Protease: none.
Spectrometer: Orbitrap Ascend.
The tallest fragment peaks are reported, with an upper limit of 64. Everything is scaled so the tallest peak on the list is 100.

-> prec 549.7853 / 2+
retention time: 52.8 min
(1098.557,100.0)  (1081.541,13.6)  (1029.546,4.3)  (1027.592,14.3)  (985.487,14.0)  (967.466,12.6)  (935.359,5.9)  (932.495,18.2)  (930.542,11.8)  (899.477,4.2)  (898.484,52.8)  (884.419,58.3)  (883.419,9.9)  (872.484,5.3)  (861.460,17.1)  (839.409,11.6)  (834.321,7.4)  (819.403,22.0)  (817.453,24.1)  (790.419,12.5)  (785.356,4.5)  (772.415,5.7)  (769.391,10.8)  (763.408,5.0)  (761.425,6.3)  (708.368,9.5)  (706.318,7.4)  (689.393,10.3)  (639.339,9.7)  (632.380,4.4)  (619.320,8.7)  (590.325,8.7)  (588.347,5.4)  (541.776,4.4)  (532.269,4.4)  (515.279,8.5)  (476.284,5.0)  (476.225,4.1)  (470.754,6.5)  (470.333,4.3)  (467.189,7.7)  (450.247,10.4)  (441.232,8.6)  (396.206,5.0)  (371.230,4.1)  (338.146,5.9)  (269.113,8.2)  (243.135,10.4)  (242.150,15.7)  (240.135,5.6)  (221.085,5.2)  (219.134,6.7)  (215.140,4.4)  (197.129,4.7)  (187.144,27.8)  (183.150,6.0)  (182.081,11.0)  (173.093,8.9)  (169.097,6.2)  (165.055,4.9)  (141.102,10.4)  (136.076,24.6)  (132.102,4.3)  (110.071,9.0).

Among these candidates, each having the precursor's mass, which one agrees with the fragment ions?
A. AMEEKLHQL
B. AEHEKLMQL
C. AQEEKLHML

B, i.e. AEHEKLMQL. b and y ions that find a matching peak: 3 for A, 9 for B and 3 for C.

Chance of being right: 99%
Peak labels:
precursor	1098.557
y7	898.484
y2-H2O	242.150
b8	967.466
b7	839.409
y2-NH3	243.135
b6	708.368
Imm-H	110.071
a2	173.093
y7-NH3++	441.232
b4	467.189
y6	761.425
b3	338.146
y5	632.380
y1	132.102